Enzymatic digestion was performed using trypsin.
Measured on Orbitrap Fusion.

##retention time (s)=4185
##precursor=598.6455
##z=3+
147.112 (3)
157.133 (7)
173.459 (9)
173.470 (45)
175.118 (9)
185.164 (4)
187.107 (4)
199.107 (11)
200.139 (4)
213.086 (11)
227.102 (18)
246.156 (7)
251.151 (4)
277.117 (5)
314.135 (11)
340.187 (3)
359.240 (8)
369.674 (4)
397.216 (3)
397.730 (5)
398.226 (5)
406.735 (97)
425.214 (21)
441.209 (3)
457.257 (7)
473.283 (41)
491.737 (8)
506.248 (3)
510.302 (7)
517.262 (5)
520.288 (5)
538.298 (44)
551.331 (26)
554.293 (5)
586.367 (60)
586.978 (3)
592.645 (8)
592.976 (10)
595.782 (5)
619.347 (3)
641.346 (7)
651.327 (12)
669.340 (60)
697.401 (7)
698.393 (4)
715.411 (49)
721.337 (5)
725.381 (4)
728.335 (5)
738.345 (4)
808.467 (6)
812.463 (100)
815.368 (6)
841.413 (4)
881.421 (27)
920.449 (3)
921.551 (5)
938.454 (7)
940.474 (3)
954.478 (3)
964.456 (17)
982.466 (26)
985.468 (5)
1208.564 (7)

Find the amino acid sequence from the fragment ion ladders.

The precursor ion (m/z 598.6455, charge 3+) has a neutral mass of 1792.915 Da.

The y series is read from the C-terminus and starts from water plus a proton (19.018):
y1 175.118: +156.100 = R
y2 246.156: +71.038 = A
y3 359.240: +113.084 = L/I
y4 473.283: +114.043 = N
y5 586.367: +113.084 = L/I
y6 715.411: +129.044 = E
y7 812.463: +97.052 = P
The gap from the last y ion to the whole peptide (MH+) is 981.46, which corresponds to a gap of unknown composition

The b ladder begins at 1.007 (a proton) and is read from the N-terminus:
b(n) 425.214: +424.207 = a gap of unknown composition
b(n) 538.298: +113.084 = L/I
b(n) 669.340: +131.042 = M
b(n) 881.421: +212.081 = a gap (could be D + P, in either order)
b(n) 982.466: +101.045 = T
b(n) 1208.564: +226.098 = a gap (could be E + P, in either order)

Combined: [gap 424.207]LM[gap 212.081]TPELNLAR. These steps give only the mass of each gap. L is written for L/I.

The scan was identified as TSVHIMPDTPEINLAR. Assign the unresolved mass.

Gap 424.207 -> TSVH (424.207)
Gap 212.081 -> PD (212.080)
The whole peptide comes to 1792.914 Da, against 1792.915 measured.

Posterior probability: 0.99
Fragment assignments: y1 at 175.118; internal-SV at 187.107; internal-TP at 199.107; internal-PD at 213.086; internal-PE at 227.102; y2 at 246.156; internal-HI at 251.151; internal-PDT at 314.135; internal-PEI at 340.187; y3 at 359.240; a4 at 397.216; y7-H2O++ at 397.730; y7-NH3++ at 398.226; y7++ at 406.735; b4 at 425.214; b8++ at 441.209; y8++ at 457.257; y4 at 473.283; b9++ at 491.737; a5 at 510.302; b5-H2O at 520.288; b5 at 538.298; y10-H2O++ at 554.293; y5 at 586.367; p-H2O+++ at 592.645; p-NH3+++ at 592.976; b11-H2O++ at 595.782; a6 at 641.346; b6-H2O at 651.327; b6 at 669.340; y6-H2O at 697.401; y6 at 715.411; y7 at 812.463; b8 at 881.421; a9 at 954.478; b9-H2O at 964.456; b9 at 982.466; b11 at 1208.564